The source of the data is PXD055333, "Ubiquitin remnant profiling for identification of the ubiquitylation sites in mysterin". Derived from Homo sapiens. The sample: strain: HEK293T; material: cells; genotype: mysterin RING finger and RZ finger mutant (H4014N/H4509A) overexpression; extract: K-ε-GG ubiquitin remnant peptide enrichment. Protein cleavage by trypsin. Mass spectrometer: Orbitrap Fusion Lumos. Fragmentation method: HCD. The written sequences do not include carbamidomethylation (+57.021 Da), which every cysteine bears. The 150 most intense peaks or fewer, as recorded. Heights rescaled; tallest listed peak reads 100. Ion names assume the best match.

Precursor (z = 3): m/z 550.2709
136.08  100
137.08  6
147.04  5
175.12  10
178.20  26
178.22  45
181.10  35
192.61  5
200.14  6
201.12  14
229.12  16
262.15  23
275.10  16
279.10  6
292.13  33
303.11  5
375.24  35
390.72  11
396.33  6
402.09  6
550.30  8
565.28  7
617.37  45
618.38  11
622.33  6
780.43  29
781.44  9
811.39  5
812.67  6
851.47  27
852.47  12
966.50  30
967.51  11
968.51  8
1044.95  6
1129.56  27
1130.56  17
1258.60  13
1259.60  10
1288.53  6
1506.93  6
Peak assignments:
ion	m/z
y1	175.12
y2	262.15
y3	375.24
y4	617.37
y5	780.43
y5^2	390.72
y6	851.47
y7	966.50
y8	1129.56
y8^2	565.28
y9	1258.60
b2	292.13
b2-NH3	275.10
int. LS	201.12
int. VE	229.12
int. YD	279.10
Imm-Y	136.08
Imm-Y+i	137.08
y4+i	618.38
y5+i	781.44
y6+i	852.47
y7+i	967.51
y7+2i	968.51
y8+i	1130.56
y9+i	1259.60
ID: YQVEYDAYK[+114.0429]LSR - 0.99
Share of listed intensity explained: 74%
Backbone bonds with an ion: 10 of 11
Precursor neutral mass: 1647.791 Da